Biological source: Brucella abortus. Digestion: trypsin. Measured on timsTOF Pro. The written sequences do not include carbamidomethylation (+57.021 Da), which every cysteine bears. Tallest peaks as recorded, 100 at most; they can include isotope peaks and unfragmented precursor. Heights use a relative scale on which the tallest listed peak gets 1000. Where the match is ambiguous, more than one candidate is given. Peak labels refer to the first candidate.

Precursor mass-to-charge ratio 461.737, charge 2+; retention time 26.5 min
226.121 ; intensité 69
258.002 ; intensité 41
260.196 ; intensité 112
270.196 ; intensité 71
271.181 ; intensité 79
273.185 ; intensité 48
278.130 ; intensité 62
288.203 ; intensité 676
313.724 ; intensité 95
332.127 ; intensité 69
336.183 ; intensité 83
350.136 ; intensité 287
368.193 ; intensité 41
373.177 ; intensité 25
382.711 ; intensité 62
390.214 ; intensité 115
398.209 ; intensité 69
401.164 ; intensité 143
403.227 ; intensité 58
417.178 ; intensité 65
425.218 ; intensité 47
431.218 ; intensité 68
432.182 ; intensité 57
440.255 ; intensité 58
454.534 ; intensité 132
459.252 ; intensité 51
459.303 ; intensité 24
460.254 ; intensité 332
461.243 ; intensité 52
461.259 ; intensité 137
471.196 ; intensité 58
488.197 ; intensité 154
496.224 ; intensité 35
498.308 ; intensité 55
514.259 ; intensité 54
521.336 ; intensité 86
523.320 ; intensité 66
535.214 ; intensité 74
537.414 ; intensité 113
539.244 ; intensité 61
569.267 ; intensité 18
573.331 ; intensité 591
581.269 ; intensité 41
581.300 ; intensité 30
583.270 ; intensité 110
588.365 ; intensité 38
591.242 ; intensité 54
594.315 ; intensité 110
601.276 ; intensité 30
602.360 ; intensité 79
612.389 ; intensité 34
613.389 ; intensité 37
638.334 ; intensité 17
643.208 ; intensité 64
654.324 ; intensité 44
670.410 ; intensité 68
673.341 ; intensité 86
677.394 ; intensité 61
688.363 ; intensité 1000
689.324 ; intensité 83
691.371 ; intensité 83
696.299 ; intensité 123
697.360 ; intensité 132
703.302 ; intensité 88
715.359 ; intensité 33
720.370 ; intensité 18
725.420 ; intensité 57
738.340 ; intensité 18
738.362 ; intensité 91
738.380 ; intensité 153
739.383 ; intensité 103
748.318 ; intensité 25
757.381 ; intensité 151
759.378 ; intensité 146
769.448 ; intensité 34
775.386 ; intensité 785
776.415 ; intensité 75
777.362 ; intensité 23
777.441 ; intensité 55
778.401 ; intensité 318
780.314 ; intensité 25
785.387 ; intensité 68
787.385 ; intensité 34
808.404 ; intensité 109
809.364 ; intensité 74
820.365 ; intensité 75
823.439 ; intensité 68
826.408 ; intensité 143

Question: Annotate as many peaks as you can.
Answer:
288.203,y2
403.227,y3
573.331,y5
688.363,y6
775.386,y7
350.136,b3
271.181,y2-NH3
757.381,y7-H2O
332.127,b3-H2O
401.164,int. DLGD

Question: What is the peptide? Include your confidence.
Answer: FSDLGDIR
Match confidence: very strong

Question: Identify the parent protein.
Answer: Pyridoxine 5'-phosphate synthase (pdxJ, Q57CC2), residues 54 to 61.

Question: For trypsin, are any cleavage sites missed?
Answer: Count: 0.